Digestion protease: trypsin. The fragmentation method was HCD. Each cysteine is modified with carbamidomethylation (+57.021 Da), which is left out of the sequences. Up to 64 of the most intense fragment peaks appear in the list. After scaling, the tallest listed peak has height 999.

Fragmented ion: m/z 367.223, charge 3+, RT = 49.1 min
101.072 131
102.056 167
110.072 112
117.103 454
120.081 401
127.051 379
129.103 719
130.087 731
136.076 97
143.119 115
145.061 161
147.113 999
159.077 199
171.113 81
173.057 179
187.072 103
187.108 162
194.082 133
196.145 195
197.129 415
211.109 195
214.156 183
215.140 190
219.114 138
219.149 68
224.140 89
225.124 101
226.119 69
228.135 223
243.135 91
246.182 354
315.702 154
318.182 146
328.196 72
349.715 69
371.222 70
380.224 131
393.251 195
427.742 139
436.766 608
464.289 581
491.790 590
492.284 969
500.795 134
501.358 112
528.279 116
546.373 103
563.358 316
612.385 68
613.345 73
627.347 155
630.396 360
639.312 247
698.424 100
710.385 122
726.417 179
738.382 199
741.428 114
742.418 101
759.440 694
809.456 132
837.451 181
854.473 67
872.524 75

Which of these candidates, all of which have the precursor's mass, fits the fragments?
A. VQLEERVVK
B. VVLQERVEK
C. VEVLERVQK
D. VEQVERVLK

A.

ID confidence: high
What each peak is:
y1 147.113
y2 246.182
y4 501.358
y5 630.396
y5^2 315.702
y6 759.440
y6^2 380.224
y7 872.524
y7^2 436.766
y8^2 500.795
b2 228.135
b7 854.473
b7^2 427.742
y1-H2O 129.103
y1-NH3 130.087
y5-H2O 612.385
y6-H2O 741.428
y6-NH3 742.418
y6-H2O^2 371.222
y8-H2O^2 491.790
y8-NH3^2 492.284
b2-NH3 211.109
b6-NH3 738.382
b7-NH3 837.451
int(LE-CO) 215.140
int(LE-H2O) 225.124
int(LE) 243.135
int(LEER) 528.279
Imm-Q 101.072
Imm-E 102.056